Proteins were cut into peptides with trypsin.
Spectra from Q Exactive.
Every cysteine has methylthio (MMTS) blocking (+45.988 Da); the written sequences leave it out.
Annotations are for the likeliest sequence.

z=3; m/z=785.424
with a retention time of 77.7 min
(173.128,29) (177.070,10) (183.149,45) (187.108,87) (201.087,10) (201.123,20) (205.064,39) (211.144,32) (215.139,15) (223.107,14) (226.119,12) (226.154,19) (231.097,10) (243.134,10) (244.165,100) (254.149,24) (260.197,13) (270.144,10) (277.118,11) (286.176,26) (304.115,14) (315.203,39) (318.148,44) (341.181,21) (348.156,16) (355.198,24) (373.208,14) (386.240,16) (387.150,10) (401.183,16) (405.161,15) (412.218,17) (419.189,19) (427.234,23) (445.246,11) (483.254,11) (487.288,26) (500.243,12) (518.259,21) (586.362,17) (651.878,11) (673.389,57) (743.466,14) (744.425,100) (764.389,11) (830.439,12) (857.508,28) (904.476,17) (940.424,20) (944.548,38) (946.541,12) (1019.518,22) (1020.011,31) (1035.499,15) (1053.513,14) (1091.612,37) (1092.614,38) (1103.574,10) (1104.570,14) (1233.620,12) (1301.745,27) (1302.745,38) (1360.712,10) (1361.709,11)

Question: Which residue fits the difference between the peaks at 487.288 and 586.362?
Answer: Gap: 99.074 | Match: valine (V) | Residue mass: 99.068

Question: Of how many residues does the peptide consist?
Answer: 23 amino acid residues.

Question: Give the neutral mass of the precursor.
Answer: From (m/z − 1.00728) × 3 we get 2353.250 Da.

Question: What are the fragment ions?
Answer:
m/z 244.165: y2
m/z 315.203: y3
m/z 386.240: y4
m/z 487.288: y5
m/z 586.362: y6
m/z 673.389: y7
m/z 744.425: y8
m/z 857.508: y9
m/z 944.548: y10
m/z 1091.612: y11
m/z 1301.745: y13
m/z 187.108: b2
m/z 286.176: b3
m/z 373.208: b4
m/z 940.424: b9
m/z 1053.513: b10
m/z 226.154: y2-H2O
m/z 355.198: b4-H2O
m/z 518.259: b5-H2O
m/z 1035.499: b10-H2O
m/z 173.128: int(SL-CO)
m/z 183.149: int(LP-CO)
m/z 201.123: int(SL)
m/z 211.144: int(LP)
m/z 304.115: int(TSD)
m/z 341.181: int(TAAP)
m/z 405.161: int(TTSD)
m/z 445.246: int(PIFS)
m/z 1092.614: y11 M+1
m/z 1302.745: y13 M+1

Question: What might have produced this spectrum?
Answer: {"SVVSYTTSDLPIFSLASVTAAPK": "firm"}

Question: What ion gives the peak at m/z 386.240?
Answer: m/z 386.240 corresponds to y4, i.e. the last 4 residues (AAPK), charge 1+.

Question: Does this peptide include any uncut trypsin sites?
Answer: No.